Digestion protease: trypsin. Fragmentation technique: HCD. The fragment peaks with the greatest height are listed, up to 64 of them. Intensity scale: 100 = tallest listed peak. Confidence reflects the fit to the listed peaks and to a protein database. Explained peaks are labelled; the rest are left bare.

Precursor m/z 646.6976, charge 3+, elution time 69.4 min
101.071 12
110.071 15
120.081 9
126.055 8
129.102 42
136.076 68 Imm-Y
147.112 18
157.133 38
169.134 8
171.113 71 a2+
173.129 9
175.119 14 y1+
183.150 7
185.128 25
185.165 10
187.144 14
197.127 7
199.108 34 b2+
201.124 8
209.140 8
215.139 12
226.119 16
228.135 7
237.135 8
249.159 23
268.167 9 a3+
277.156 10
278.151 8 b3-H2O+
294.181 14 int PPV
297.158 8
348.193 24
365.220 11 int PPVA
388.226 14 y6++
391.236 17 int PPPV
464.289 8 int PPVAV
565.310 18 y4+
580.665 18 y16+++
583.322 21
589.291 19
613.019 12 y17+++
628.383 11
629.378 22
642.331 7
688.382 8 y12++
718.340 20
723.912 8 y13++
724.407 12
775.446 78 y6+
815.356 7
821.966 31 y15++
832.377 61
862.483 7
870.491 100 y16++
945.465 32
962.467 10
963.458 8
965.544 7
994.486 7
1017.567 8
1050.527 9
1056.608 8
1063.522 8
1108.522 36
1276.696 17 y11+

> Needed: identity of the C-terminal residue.
Arginine (R)

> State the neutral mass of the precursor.
1937.071 Da, from (m/z − 1.00728) × 3.

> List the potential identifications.
TPPPVAVSTANKPIYINR [99%]